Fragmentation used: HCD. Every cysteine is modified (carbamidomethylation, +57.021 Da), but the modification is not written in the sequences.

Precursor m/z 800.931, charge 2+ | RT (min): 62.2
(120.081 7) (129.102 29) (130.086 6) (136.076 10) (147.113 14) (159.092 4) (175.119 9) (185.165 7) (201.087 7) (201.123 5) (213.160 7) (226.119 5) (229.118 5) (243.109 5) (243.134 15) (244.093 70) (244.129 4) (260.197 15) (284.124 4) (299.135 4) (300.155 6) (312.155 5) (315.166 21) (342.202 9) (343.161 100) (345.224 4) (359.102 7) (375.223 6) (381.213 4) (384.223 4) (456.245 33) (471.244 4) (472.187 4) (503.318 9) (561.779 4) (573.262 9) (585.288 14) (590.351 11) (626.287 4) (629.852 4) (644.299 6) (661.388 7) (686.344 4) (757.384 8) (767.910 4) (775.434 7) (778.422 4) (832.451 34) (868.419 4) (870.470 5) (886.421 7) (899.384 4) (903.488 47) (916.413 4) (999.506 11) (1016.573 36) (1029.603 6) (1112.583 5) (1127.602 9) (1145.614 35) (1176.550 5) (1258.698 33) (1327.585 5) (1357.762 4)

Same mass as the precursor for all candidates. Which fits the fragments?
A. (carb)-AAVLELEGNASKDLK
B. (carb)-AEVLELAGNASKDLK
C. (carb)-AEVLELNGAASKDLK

B, that is, (carb)-AEVLELAGNASKDLK. Match counts for b and y ions: 8 for A, 18 for B and 16 for C.

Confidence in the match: 99%
Ion assignments: {"b3": 343.161, "b2": 244.093, "y9": 903.488, "y10": 1016.573, "y11": 1145.614, "y8": 832.451, "b4": 456.245, "y12": 1258.698, "y1-H2O": 129.102, "a3": 315.166, "y2": 260.197, "int. LE": 243.134, "y1": 147.113, "b5": 585.288, "y5": 590.351, "int. EVL": 342.202, "y4": 503.318, "y11-H2O": 1127.602, "y6": 661.388, "int. VL": 213.160, "int. VL-CO": 185.165, "y7": 775.434, "y3": 375.223, "y1-NH3": 130.086, "int. EV": 229.118, "int. AGN": 243.109, "int. EV-CO": 201.123, "int. EVLE": 471.244, "int. KD": 244.129, "y13": 1357.762, "y12²⁺": 629.852}